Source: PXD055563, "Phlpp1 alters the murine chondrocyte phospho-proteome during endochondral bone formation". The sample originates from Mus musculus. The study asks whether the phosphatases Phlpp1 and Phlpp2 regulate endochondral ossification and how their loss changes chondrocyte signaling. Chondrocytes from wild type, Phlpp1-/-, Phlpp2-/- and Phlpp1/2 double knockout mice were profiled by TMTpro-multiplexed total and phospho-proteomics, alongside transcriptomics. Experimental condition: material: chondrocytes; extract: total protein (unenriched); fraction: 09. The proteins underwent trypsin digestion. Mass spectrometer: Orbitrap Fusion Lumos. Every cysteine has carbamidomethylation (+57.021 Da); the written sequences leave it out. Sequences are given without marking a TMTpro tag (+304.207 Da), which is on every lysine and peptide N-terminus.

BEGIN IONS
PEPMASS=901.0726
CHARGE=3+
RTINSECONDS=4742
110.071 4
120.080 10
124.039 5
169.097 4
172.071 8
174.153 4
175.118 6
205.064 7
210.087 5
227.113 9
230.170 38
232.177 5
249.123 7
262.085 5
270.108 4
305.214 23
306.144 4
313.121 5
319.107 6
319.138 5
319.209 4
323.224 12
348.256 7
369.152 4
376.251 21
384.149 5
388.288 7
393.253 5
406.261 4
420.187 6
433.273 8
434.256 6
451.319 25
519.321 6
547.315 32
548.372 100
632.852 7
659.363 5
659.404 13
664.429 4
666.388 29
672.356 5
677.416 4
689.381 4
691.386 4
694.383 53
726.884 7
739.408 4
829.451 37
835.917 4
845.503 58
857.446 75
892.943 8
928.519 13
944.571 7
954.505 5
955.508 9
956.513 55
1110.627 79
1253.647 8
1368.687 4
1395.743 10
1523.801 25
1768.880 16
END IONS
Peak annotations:
313.121 → y2
434.256 → b1
1110.627 → b4
632.852 → b6++
1395.743 → b7
726.884 → b8++
1523.801 → b9
835.917 → b10++
892.943 → b12++
249.123 → y2-CH4SO
306.144 → y3-CH4SO
420.187 → y5-CH4SO
406.261 → a1
172.071 → internal GGG
262.085 → internal M[Oxidation]GG
270.108 → internal DPG
319.107 → internal GGGM[Oxidation]
120.080 → immonium F
305.214 → tag ion
Proposed peptide: EEKDPGMGAM[Oxidation]GGMGGGMGGGM[Oxidation]F [moderate, 65%]; else EEKDPGMGAM[Oxidation]GGM[Oxidation]GGGMGGGMF [very weak, 5%]; else EEKDPGMGAMGGM[Oxidation]GGGMGGGM[Oxidation]F [very weak, 5%]; else EEKDPGMGAM[Oxidation]GGMGGGM[Oxidation]GGGMF [very weak, 5%]
The doubt is over which residue is modified.
From protein: 60 kDa heat shock protein, mitochondrial (Hspd1, P63038) | Position in protein: 552-573